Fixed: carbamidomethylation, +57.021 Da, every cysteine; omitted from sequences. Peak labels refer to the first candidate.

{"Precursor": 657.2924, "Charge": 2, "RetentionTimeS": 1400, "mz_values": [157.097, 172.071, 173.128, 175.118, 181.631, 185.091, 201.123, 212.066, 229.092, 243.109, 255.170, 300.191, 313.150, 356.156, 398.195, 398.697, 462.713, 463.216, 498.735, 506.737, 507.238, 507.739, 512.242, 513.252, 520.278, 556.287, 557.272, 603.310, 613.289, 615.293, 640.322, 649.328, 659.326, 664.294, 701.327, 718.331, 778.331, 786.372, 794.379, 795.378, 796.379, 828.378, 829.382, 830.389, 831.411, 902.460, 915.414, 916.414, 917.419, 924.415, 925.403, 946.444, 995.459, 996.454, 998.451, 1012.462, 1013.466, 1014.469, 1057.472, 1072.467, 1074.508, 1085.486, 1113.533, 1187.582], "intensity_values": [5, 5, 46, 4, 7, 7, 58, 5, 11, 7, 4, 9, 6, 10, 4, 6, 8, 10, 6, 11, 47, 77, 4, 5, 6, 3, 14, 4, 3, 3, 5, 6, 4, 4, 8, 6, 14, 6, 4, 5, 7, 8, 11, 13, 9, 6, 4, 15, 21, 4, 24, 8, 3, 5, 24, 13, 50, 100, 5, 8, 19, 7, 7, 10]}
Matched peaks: 175.118 is y1 | 212.066 is b2-NH3 | 229.092 is b2 | 556.287 is y4 | 786.372 is y6 | 998.451 is y8 | 1085.486 is y9
Plausible peptides:
1. NNSPDETAFYR (prob. 45%)
Measured neutral mass: 1312.570 Da

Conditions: The sample was prepared from Saccharomyces cerevisiae. Conditions of this sample: strain: BY4741; material: isolated vacuoles; genotype: wild type; time: stationary phase. Protein cleavage by trypsin. Acquired on Orbitrap Eclipse with HCD.